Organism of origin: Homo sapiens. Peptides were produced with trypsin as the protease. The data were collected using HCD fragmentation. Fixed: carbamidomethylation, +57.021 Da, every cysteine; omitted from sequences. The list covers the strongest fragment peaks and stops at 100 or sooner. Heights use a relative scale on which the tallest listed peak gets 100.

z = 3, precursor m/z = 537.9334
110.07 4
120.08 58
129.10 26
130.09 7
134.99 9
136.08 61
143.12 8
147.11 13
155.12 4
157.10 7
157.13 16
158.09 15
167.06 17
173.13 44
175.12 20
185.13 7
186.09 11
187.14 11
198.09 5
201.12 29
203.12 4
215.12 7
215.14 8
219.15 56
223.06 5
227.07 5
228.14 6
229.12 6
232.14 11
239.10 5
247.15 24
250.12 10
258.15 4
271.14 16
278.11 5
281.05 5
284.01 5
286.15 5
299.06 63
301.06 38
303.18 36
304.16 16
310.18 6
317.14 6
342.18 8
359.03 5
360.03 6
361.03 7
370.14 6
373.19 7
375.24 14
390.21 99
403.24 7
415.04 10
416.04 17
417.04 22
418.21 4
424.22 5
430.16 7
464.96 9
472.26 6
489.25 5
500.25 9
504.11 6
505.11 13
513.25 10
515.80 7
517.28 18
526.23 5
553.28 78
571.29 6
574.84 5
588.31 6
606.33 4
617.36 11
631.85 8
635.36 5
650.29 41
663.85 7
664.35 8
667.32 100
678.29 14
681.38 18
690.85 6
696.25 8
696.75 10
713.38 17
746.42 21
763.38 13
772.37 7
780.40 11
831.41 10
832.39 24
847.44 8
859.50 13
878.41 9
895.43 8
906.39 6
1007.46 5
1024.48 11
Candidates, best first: {"[Acetyl]-FVGVNASDINYSAGR": 0.99}
Modifications: acetylation on the N-terminus
Monoisotopic mass: 1610.7689 Da
Precursor error: +5.9 ppm
Backbone bonds with an ion: 8 of 14
Taxon: Homo sapiens
Measured neutral mass: 1610.778 Da
Order not shown by the fragments: F1-S7
Assigned peaks:
* 120.08 = immonium F
* 129.10 = int VG-28
* 136.08 = immonium Y
* 157.10 = int VG
* 158.09 = y(1)-17
* 175.12 = y(1)
* 186.09 = int NA
* 201.12 = int DI-28
* 215.12 = y(2)-17
* 228.14 = int IN
* 229.12 = int DI
* 232.14 = y(2)
* 250.12 = int NY-28
* 271.14 = int GVN
* 278.11 = int NY
* 286.15 = y(3)-17
* 303.18 = y(3)
* 342.18 = int GVNA
* 373.19 = y(4)-17
* 390.21 = y(4)
* 553.28 = y(5)
* 650.29 = y(6)-17
* 667.32 = y(6)
* 763.38 = y(7)-17
* 780.40 = y(7)
* 832.39 = b(8)
* 878.41 = y(8)-17
* 895.43 = y(8)